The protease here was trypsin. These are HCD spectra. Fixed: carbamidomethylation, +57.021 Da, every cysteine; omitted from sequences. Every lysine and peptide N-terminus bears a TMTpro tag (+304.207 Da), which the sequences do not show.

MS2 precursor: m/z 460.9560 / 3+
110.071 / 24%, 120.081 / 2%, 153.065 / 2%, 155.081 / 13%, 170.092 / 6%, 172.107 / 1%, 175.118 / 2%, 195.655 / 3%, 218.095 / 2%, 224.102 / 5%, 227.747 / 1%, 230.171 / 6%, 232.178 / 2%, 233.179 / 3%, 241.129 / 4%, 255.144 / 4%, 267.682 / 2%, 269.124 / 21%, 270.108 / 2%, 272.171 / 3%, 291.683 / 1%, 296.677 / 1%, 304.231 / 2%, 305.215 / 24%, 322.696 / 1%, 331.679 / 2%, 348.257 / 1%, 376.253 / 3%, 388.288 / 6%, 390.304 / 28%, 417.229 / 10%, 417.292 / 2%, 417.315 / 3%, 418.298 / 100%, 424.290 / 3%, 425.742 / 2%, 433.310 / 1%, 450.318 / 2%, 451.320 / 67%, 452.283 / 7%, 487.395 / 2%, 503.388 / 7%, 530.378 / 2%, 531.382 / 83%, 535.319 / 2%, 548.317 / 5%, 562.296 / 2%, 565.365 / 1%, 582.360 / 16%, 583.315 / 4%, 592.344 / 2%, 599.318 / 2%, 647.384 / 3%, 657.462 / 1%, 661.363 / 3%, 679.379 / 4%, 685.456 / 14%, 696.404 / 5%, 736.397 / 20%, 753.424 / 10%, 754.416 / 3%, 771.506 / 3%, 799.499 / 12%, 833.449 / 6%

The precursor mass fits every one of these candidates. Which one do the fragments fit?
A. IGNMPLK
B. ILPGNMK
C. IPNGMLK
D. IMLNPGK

B; ILPGNMK. b and y ions matched to peaks: 2 for A, 10 for B, 2 for C and 2 for D.

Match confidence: firm
Ions assigned: int(PG) 155.08, int(PGN) 269.12, y2^2+ 291.68, tag ion 305.22, a1 390.30, y5-17^2+ 417.23, b1 418.30, y5^2+ 425.74, y1-18 433.31, y1 451.32, a2 503.39, b2 531.38, y2 582.36, a4 657.46, y3-17 679.38, b4 685.46, y3 696.40, y4-17 736.40, y4 753.42, a5 771.51, b5 799.50, y5-17 833.45